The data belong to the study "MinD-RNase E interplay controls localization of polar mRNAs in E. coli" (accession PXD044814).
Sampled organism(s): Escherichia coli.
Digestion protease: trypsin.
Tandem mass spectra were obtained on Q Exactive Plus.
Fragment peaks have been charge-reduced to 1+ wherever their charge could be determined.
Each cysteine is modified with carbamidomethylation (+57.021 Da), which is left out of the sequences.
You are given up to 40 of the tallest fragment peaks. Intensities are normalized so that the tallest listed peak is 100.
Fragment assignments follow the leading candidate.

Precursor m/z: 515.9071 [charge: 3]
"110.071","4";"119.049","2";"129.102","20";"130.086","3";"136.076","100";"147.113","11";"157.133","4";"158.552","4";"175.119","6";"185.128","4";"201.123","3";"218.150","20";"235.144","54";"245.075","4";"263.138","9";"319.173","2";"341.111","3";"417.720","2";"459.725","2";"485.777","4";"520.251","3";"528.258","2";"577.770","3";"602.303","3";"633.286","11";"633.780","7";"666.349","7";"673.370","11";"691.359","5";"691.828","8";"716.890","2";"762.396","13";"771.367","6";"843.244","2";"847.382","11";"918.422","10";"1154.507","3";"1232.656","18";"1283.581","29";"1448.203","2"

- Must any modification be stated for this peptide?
  No reportable modification.

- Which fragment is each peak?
  147.113 [y1 +K], 218.150 [y2 +A], 691.359 [y6], 762.396 [y7 +A], 520.251 [y9 2+ +NY], 577.770 [y10 2+ +D], 1283.581 [y11 +E], 691.828 [y12 2+ +V], 263.138 [b2 +YV], 129.102 [y1-H2O], 130.086 [y1-NH3], 201.123 [y2-NH3], 633.286 [y11-H2O 2+], 633.780 [y11-NH3 2+], 235.144 [a2], 245.075 [int ED], 136.076 [imm. Y]

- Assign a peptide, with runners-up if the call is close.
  {"YVEDNYATKEDAK": 0.99}

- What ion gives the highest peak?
  The ion imm. Y accounts for m/z 136.076: the immonium ion of tyrosine.

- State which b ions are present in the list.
  b2.

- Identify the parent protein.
  Acetate kinase (ackA, P0A6A5), residues 288 to 300.